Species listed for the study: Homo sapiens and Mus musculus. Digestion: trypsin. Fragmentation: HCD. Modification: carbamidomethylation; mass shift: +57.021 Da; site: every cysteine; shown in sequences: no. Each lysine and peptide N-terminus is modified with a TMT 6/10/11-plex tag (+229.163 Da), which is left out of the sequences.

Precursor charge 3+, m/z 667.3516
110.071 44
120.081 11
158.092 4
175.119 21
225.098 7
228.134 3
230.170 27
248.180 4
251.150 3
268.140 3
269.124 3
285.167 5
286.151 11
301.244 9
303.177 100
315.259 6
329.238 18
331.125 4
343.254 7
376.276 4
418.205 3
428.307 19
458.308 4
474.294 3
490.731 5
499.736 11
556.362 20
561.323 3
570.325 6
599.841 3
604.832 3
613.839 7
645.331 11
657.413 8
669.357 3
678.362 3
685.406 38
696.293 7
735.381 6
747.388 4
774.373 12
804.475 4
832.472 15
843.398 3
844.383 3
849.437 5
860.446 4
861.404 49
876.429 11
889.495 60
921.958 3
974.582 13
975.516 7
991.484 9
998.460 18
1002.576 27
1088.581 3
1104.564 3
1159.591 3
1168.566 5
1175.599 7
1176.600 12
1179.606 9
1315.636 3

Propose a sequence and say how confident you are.
VVQEFGLHSENLDQR
Probability correct: 99%

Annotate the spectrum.
  110.071 imm H
  120.081 imm F
  158.092 y1-NH3
  175.119 y1
  225.098 HS internal
  228.134 VQ internal
  230.170 whole tag
  251.150 LH internal
  285.167 y2-H2O
  286.151 y2-NH3
  301.244 a1
  303.177 y2
  329.238 b1
  331.125 SEN internal
  418.205 y3
  428.307 b2
  490.731 y8-H2O^2
  499.736 y8^2
  556.362 b3
  561.323 b8-H2O^2
  570.325 b8^2
  604.832 b9-H2O^2
  613.839 b9^2
  645.331 y5
  657.413 a4
  669.357 b10-H2O^2
  678.362 b10^2
  685.406 b4
  735.381 b11^2
  774.373 y6
  804.475 a5
  832.472 b5
  843.398 y7-H2O
  844.383 y7-NH3
  849.437 b13^2
  861.404 y7
  889.495 b6
  974.582 a7
  998.460 y8
  1002.576 b7
  1168.566 y10
  1315.636 y11

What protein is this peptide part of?
Terminal uridylyltransferase 7 (Tut7, Q5BLK4, Mus musculus), residues 302 to 316.

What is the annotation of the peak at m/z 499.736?
m/z 499.736 corresponds to y8^2, i.e. the last 8 residues (HSENLDQR), charge 2+.

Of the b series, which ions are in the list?
b1, b2, b3, b4, b5, b6, b7, b8, b9, b10, b11 and b13.